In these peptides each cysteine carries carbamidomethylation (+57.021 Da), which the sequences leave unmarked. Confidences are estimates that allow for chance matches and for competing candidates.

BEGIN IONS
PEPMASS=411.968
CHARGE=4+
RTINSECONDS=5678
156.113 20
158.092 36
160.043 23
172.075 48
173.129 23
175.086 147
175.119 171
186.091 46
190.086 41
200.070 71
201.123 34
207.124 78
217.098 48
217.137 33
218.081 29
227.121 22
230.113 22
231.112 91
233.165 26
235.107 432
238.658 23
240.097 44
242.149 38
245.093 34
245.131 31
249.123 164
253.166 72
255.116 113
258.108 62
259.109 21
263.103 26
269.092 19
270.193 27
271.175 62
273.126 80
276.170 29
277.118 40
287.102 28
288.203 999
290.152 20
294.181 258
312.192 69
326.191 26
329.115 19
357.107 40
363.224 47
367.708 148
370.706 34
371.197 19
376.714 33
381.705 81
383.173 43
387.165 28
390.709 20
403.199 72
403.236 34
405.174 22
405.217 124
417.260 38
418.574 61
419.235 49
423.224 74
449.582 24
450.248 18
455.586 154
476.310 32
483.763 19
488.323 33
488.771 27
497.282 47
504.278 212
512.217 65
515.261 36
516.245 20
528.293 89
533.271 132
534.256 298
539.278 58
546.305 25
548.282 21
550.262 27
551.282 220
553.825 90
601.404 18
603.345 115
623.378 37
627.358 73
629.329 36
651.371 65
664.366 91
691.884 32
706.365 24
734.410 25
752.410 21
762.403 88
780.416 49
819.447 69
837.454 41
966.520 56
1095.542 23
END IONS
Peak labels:
158.09	y_1-NH3
175.12	y_1
235.11	a_2
245.09	b_2-H2O
263.10	b_2
270.19	y_2-H2O
271.18	y_2-NH3
288.20	y_2
370.71	y_6^2+
417.26	internal FLR
418.57	y_10^3+
419.24	y_7^2+
488.77	y_8-NH3^2+
497.28	y_8^2+
504.28	y_4
546.31	internal EFLR
550.26	internal PHVTD
553.83	y_9^2+
603.35	y_5
627.36	y_10^2+
691.88	y_11^2+
819.45	y_7-H2O
837.45	y_7
Interpretation: DFEFLRPHVTDLR - 99%
Modifications: none
Theoretical neutral mass: 1643.8420 Da
Cleavages seen: 10 of 12
Taxon: Ruegeria pomeroyi

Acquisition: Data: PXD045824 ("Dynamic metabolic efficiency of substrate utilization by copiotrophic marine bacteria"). Species in the dataset: Alteromonas macleodii and Ruegeria pomeroyi DSS-3. Experimental condition: strain: DSS-3; material: cells; medium: glucose + acetate. Enzyme: trypsin. Spectrometer: Orbitrap Fusion.